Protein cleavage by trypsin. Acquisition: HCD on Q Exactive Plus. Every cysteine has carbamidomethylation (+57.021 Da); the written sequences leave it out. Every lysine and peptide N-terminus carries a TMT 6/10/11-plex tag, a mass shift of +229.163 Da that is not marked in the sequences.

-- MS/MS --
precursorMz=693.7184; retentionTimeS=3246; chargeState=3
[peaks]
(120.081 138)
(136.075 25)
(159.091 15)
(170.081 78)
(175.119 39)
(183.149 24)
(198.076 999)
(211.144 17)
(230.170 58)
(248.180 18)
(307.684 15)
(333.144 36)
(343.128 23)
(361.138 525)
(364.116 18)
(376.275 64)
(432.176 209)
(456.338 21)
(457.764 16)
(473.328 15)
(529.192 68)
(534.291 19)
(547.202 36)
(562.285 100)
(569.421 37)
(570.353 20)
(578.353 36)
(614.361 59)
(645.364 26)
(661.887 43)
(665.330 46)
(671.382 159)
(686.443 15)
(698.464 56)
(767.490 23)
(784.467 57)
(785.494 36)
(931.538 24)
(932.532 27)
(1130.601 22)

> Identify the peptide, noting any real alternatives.
LLLESM[Oxidation]ESFLGPIQTR
Assignment confidence: 99%

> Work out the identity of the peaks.
671.382 = y(6)+ | 120.081 = imm(F) | 614.361 = y(5)+ | 230.170 = intact tag | 784.467 = y(7)+ | 698.464 = b(4)+ | 175.119 = y(1)+ | 569.421 = b(3)+ | 785.494 = b(5)+ | 932.532 = b(6)+ | 931.538 = y(8)+ | 767.490 = b(5)-H2O+ | 1130.601 = b(8)-H2O+ | 456.338 = b(2)+ | 364.116 = int(ESM[Oxidation]) | 307.684 = y(5)++

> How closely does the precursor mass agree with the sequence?
Calculated m/z 693.7168 implies an error of +2.4 ppm.

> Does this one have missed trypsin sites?
No.

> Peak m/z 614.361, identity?
The ion at m/z 614.361 is y(5)+, corresponding to the last 5 residues (PIQTR), charge 1+.